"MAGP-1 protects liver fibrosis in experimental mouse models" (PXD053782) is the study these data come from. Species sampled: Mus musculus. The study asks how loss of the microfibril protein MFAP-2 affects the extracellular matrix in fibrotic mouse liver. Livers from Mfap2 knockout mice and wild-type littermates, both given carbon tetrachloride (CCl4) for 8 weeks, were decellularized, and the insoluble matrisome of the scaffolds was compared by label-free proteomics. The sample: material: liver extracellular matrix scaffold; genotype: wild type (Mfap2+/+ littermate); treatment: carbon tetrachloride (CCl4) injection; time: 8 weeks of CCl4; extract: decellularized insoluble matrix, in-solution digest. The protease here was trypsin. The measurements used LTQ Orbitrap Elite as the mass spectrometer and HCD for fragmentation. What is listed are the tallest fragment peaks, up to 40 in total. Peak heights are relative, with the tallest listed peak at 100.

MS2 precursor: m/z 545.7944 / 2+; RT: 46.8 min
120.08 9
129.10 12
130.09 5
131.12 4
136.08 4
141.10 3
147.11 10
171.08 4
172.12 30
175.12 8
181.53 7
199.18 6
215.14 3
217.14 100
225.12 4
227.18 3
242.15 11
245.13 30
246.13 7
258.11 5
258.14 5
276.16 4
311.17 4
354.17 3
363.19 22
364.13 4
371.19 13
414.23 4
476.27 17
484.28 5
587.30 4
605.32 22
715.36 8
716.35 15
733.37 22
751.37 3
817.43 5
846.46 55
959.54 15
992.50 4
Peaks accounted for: y1 147.11; y2 276.16; y3 363.19; y4 476.27; y5 605.32; y6 733.37; y7 846.46; y8 959.54; b2 245.13; y1-H2O 129.10; y1-NH3 130.09; y2-H2O 258.14; y6-H2O 715.36; y6-NH3 716.35; a2 217.14; internal LL-CO 199.18; internal LL 227.18; internal LQ 242.15; internal QE 258.11; internal LQE 371.19; internal LLQE 484.28
Leading candidate: MLLQELSEK (0.99)
Chemical formula: C47H83N11O16S | Precursor mass error: +0.2 ppm | Share of listed intensity explained: 77% | Backbone bonds with an ion: 8 of 8 | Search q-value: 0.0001 | Precursor neutral mass: 1089.574 Da | Residues the ladder does not order: none